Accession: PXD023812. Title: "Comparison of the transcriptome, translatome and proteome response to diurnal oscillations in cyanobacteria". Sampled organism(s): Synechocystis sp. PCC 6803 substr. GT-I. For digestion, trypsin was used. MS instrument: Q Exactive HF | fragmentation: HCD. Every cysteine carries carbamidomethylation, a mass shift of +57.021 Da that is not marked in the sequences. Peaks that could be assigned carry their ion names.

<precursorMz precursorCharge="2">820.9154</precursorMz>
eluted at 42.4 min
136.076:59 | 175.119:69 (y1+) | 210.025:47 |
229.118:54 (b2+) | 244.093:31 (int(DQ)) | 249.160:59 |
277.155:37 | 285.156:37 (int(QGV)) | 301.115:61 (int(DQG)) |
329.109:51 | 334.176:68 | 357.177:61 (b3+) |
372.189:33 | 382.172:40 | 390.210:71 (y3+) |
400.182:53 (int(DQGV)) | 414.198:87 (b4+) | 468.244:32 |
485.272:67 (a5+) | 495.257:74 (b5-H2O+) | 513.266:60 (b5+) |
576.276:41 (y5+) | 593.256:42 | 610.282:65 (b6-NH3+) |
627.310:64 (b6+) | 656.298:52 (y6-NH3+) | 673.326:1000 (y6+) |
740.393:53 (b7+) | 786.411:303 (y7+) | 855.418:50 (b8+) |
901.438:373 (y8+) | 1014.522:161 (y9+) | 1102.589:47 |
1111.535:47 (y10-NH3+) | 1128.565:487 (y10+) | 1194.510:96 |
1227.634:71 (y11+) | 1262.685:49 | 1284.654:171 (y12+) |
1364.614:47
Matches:
1. LDQGVNLDIPGETNR	99%
PTMs: none | Formula: C68H113N21O26 | Explained intensity: 84% | Bonds covered: 11 of 14 | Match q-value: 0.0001 | Protein: L-glutamate gamma-semialdehyde dehydrogenase (putA, P74275) | Observed mass: 1639.816 Da